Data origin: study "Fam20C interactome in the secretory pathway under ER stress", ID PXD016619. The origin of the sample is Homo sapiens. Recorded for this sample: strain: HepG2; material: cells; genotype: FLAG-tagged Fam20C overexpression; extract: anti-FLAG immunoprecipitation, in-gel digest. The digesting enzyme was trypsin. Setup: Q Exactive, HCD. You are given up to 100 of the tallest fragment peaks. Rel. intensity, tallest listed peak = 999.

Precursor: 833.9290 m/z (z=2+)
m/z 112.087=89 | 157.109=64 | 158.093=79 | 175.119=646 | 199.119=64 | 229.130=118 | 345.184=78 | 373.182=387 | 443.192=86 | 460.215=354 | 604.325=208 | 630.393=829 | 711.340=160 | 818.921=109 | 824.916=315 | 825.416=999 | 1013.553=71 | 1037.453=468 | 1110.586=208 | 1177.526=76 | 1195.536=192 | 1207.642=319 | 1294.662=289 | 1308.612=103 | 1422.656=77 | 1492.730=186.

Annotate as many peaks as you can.
825.416 = parent-17^2, 630.393 = y6, 175.119 = y1, 1037.453 = b11, 373.182 = b3, 460.215 = b4, 1207.642 = y13, 824.916 = parent-18^2, 1294.662 = y14, 604.325 = y13^2, 1110.586 = y12, 1195.536 = b13, 1492.730 = b16, 711.340 = b7, 229.130 = y2-17, 1308.612 = b14, 112.087 = imm R-17, 443.192 = b4-17, 158.093 = y1-17, 345.184 = a3, 1177.526 = b13-18, 157.109 = y1-18

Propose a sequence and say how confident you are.
RSESPPGPGGDASLLAR
Posterior probability: 0.99

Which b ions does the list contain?
b3, b4, b7, b11, b13, b14 and b16.

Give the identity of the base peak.
m/z 825.416: parent-17^2, the whole peptide after loss of ammonia.